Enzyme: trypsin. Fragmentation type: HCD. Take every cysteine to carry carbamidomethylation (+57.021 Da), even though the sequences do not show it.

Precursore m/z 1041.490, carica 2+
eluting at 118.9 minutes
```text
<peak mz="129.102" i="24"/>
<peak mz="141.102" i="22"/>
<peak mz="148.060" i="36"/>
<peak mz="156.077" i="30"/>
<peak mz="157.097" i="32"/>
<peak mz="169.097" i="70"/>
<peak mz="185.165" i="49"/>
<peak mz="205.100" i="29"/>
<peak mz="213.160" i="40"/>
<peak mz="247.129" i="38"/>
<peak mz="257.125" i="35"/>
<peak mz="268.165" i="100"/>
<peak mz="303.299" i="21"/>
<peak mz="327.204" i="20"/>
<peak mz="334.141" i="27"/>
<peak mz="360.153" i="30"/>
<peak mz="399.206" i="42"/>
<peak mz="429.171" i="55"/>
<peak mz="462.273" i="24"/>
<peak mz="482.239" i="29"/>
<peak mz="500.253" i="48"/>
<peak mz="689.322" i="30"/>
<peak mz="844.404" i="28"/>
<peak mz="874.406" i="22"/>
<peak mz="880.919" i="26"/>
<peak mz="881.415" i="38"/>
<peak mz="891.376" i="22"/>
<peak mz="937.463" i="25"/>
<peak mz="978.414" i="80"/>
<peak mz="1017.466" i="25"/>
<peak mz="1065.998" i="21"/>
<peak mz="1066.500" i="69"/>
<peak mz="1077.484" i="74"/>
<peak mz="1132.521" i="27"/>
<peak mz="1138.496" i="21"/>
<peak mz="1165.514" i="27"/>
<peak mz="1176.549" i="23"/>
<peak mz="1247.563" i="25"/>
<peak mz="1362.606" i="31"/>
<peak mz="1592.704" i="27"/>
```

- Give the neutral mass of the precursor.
  2080.965 Da, which is the difference m/z − 1.00728 multiplied by 2.

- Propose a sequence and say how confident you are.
  GVLGYTEDAVVSSDFLGDTH (99%)

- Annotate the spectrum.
  y(1) 156.077
y(2) 257.125
y(4) 429.171
y(6) 689.322
y(8) 891.376
y(9) 978.414
y(10) 1077.484
y(11) 1176.549
y(13) 1362.606
y(15) 1592.704
b(2) 157.097
b(4) 327.204
a(2) 129.102

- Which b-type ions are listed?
  b2 and b4.

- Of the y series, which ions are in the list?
  y1, y2, y4, y6, y8, y9, y10, y11, y13 and y15.

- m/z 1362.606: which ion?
  Ion y(13) is the peak at m/z 1362.606: the last 13 residues (DAVVSSDFLGDTH), charge 1+.

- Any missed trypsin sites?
  No site was missed.